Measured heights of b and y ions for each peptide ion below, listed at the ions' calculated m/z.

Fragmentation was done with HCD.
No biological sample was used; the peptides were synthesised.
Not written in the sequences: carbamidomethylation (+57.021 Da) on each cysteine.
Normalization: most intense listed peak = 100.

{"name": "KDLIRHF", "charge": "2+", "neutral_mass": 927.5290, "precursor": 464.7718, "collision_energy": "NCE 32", "mzs": [166.086,244.129,303.145,343.211,357.213,382.232,400.724,459.246,470.297,572.330,626.398,685.414,763.457,800.441], "intensities": [4,7,11,4,4,12,3,12,2,19,4,48,3,100], "annotation": ["y1","b2","y2","y5 2+","b3","b6 2+","y6 2+","y3","b4","y4","b5","y5","b6","y6"]}

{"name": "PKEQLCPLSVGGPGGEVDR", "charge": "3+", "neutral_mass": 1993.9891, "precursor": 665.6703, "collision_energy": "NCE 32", "mzs": [175.119,226.155,290.146,365.180,378.689,389.214,393.691,422.201,427.215,483.256,483.758,518.257,527.273,575.278,596.340,620.320,632.300,729.353,756.371,786.374,843.396,853.424,942.464,966.508,1029.496,1053.540,1142.580,1152.608,1209.630,1239.633,1266.651], "intensities": [21,4,3,45,2,6,7,4,5,3,3,9,5,13,8,3,32,42,25,30,100,4,22,7,38,10,2,3,3,5,4], "annotation": ["y1","b2","y2","y7 2+","b6 2+","y3","y8 2+","y9 2+","b7 2+","b4","b8 2+","y4","b9 2+","y5","b5","y13 2+","y6","y7","b6","y8","y9","b7","y10","b8","y11","b9","y12","b10","b11","y13","b12"]}

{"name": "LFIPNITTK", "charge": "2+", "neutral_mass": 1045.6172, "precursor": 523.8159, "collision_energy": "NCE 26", "mzs": [261.160,337.198,349.208,374.244,393.740,576.335,673.388,786.472,933.540], "intensities": [75,6,2,7,12,2,100,38,6], "annotation": ["b2","y6 2+","y3","b3","y7 2+","y5","y6","y7","y8"]}

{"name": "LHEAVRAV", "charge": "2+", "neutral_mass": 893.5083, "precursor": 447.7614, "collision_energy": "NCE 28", "mzs": [251.150,345.224,353.703,380.193,389.222,391.219,444.293,451.230,515.330,644.373,781.432], "intensities": [45,2,1,10,2,100,4,1,26,98,4], "annotation": ["b2","y3","b6 2+","b3","b7 2+","y7 2+","y4","b4","y5","y6","y7"]}

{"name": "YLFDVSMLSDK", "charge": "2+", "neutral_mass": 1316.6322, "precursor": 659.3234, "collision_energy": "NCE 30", "mzs": [147.113,262.140,277.155,349.172,424.223,462.256,521.250,539.250,593.296,680.328,779.397,894.424,1041.492,1154.576], "intensities": [3,4,36,14,2,11,2,4,10,31,24,37,100,10], "annotation": ["y1","y2","b2","y3","b3","y4","y9 2+","b4","y5","y6","y7","y8","y9","y10"]}

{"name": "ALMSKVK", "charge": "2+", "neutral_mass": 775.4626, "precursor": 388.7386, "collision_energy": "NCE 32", "mzs": [147.113,185.128,246.181,296.678,353.220,374.276,461.308,592.349,705.433], "intensities": [14,34,20,5,6,12,51,100,10], "annotation": ["y1","b2","y2","y5 2+","y6 2+","y3","y4","y5","y6"]}

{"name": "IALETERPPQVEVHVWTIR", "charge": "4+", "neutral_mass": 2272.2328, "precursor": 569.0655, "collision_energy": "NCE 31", "mzs": [175.119,185.128,288.203,298.213,389.251,406.232,427.255,455.767,520.288,539.639,568.309,575.330,582.653,616.336,617.843,659.350,674.398,682.378,697.044,720.724,730.904,731.899,800.428,808.955,811.457,813.446,873.476,910.526,924.000,988.521,1039.568,1135.611,1138.637], "intensities": [14,93,1,8,10,35,3,24,4,6,6,54,13,79,1,79,46,6,100,54,21,8,1,7,34,4,10,14,42,37,10,3,4], "annotation": ["y1","b2","y2","b3","y3","y6 2+","b4","y7 2+","y8 2+","y13 3+","b10 2+","y4","y14 3+","y15 3+","b11 2+","y16 3+","y5","y11 2+","y17 3+","y18 3+","y12 2+","b13 2+","b14 2+","y13 2+","y6","b7","y14 2+","y7","y15 2+","y16 2+","y8","b10","y9"]}

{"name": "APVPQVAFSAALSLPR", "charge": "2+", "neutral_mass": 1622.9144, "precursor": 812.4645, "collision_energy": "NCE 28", "mzs": [169.097,268.166,272.172,385.256,472.288,493.277,585.372,592.345,656.409,663.382,678.885,727.446,728.420,776.946,810.451,814.478,961.547,1032.584,1131.652,1259.711,1356.763,1455.832], "intensities": [10,9,4,2,3,2,2,5,3,2,100,3,8,2,1,7,8,14,8,2,15,2], "annotation": ["b2","b3","y2","y3","y4","b5","y5","b6","y6","b7","y13 2+","y7","y14 2+","y15 2+","b8","y8","y9","y10","y11","y12","y13","y14"]}

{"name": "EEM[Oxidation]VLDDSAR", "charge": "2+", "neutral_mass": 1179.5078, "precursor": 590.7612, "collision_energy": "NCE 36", "mzs": [175.119,246.156,259.092,333.188,406.128,448.215,563.242,676.326,775.394,922.430], "intensities": [18,4,7,45,11,46,71,100,45,6], "annotation": ["y1","y2","b2","y3","b3","y4","y5","y6","y7","y8"]}

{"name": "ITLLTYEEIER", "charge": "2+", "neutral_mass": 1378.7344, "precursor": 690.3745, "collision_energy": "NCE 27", "mzs": [175.119,215.139,304.162,328.223,417.246,441.307,470.225,526.767,542.355,546.288,583.309,633.832,675.331,838.394,939.442,1052.526,1165.610,1266.658], "intensities": [5,27,4,22,4,6,2,3,3,9,4,1,22,47,100,48,34,10], "annotation": ["y1","b2","y2","b3","y3","b4","y7 2+","y8 2+","b5","y4","y9 2+","y10 2+","y5","y6","y7","y8","y9","y10"]}

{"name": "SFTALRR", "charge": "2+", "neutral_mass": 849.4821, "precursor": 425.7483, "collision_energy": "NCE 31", "mzs": [175.119,235.108,258.174,308.698,331.220,336.155,382.232,407.193,444.304,515.341,520.277,616.389,676.378,763.457], "intensities": [100,58,9,38,6,16,37,5,11,23,2,44,27,1], "annotation": ["y1","b2","y4 2+","y5 2+","y2","b3","y6 2+","b4","y3","y4","b5","y5","b6","y6"]}